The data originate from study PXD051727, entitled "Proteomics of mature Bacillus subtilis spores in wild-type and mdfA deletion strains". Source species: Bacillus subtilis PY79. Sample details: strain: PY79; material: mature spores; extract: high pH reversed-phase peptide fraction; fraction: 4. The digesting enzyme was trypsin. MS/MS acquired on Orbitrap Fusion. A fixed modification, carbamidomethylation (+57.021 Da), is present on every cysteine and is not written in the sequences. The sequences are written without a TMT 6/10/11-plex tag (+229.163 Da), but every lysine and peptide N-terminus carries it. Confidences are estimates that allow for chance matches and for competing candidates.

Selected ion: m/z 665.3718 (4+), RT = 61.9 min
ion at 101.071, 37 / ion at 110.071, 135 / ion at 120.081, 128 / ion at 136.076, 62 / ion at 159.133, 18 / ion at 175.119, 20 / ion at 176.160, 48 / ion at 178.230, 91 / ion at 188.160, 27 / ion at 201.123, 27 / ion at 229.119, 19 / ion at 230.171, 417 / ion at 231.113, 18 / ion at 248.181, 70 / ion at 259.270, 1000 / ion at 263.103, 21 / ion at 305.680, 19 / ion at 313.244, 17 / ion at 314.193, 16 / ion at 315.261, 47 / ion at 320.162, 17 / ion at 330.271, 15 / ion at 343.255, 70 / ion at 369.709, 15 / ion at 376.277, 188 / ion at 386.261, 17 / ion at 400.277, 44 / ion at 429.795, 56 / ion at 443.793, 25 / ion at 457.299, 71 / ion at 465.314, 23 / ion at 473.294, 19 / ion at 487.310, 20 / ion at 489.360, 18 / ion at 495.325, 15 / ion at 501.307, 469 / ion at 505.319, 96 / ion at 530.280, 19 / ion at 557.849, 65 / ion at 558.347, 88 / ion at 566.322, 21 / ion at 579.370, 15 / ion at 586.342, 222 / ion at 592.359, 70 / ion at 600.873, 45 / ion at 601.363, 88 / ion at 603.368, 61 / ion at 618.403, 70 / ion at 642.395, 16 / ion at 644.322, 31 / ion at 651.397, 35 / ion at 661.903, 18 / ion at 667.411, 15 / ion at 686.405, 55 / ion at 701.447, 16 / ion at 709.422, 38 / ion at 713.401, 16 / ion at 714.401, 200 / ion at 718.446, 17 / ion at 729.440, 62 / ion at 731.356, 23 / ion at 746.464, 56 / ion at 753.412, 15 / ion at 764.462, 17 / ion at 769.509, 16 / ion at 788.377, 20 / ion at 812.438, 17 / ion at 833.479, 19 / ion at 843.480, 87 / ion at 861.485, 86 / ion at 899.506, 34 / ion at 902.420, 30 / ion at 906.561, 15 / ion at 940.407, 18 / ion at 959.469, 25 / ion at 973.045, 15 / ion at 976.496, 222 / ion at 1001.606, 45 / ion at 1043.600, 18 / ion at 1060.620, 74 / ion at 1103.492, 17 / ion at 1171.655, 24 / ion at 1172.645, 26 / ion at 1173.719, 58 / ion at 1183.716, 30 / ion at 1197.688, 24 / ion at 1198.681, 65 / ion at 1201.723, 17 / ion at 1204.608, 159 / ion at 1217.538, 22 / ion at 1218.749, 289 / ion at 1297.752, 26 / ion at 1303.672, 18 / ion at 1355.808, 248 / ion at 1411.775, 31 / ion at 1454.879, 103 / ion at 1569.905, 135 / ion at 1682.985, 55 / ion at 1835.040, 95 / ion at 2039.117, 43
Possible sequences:
* LGGEQFDIDVHKDQIEK | 99%
Formula: C110[13C]12H195N26[15N]3O36 | Precursor mass error: -2.0 ppm | Share of listed intensity explained: 54% | Protein match: Uncharacterized protein YvbH (yvbH, O32245) | Organism: Bacillus subtilis
Peak labels: {"230.171": "tag ion", "1218.749": "y6", "1355.808": "y7", "586.342": "b4", "976.496": "b7", "714.401": "b5", "376.277": "y1", "1204.608": "b9", "1569.905": "y9", "110.071": "immonium H", "120.081": "immonium F", "1454.879": "y8", "505.319": "y2", "558.347": "a4", "601.363": "y6-NH3 2+", "843.480": "y5-H2O", "861.485": "y5", "457.299": "b3", "618.403": "y3", "343.255": "b1", "729.440": "y4-NH3", "746.464": "y4", "686.405": "a5", "1682.985": "y10", "315.261": "a1", "600.873": "y6-H2O 2+", "400.277": "b2", "709.422": "int. DVHK", "101.071": "immonium Q", "899.506": "b12 2+", "201.123": "int. DI-CO", "959.469": "b7-NH3", "263.103": "int. FD", "487.310": "y2-H2O", "229.119": "int. DI", "473.294": "int. KD", "833.479": "y10-NH3 2+", "1303.672": "b10", "1201.723": "y6-NH3", "973.045": "y12 2+", "495.325": "int. HK"}